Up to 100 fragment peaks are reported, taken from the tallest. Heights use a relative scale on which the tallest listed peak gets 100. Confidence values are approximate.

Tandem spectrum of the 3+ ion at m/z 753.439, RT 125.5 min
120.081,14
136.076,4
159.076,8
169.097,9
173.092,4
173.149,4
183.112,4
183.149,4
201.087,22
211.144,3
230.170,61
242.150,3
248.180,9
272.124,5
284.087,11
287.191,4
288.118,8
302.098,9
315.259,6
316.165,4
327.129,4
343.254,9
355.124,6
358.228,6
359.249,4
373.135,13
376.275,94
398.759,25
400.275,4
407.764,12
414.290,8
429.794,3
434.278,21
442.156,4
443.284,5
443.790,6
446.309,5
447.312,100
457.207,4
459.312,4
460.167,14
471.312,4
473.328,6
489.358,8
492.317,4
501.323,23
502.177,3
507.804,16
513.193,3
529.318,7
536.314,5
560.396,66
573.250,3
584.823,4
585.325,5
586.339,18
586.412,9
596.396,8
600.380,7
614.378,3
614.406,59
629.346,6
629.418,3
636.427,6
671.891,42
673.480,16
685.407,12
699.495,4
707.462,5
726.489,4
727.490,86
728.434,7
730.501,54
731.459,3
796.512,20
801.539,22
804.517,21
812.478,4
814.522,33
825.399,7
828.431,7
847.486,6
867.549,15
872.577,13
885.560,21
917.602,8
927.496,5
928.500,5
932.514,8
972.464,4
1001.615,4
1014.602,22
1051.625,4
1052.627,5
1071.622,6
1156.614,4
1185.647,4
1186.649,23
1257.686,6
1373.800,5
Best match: (tmt)-LASIISAEGDAEAAGLLAK(tmt) (0.99)
Theoretical neutral mass: 2257.2935 Da
Bonds covered: 18 of 18
From protein: Prohibitin 1 (Phb1, P24156)
Location: 208-226
Taxon: Drosophila melanogaster
Neutral mass: 2257.295 Da
Residues whose order the peaks leave open: none
Interpreted peaks:
  159.08 AS internal
  173.09 AE-28 internal
  201.09 AE internal
  230.17 whole tag
  242.15 AGL internal
  272.12 AEA internal
  284.09 EGD-18 internal
  288.12 SAE internal
  302.10 EGD internal
  315.26 a1
  343.25 b1
  359.25 y1-17
  373.14 AEGD internal
  376.28 y1
  414.29 b2
  447.31 y2
  473.33 a3
  501.32 b3
  560.40 y3
  586.41 a4
  596.40 b4-18
  614.41 b4
  673.48 y4
  699.50 a5
  727.49 b5
  730.50 y5
  796.51 b6-18
  801.54 y6
  814.52 b6
  867.55 b7-18
  872.58 y7
  885.56 b7
  1001.62 y8
  1014.60 b8
  1071.62 b9
  1186.65 b10
  1257.69 b11
Further peaks fit a co-eluting peptide: (tmt)-GIEK(tmt)PPFDLPAFIK(tmt), 3+, precursor 753.79. Ions: b2 400.28, y2 489.36, b3 529.32, y3 636.43, y4 707.46, y5 804.52, y6 917.60, y10 1373.80

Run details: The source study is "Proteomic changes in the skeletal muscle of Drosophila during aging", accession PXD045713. Sample organism: Drosophila melanogaster. Experimental condition: run type: fraction series; strain: w1118; material: thorax (skeletal muscle), male; mixed conditions: age 1 week and 8 weeks; fraction: 8. The proteins had been digested by trypsin. Mass spectrometer: Orbitrap Fusion. Fragmentation method: HCD.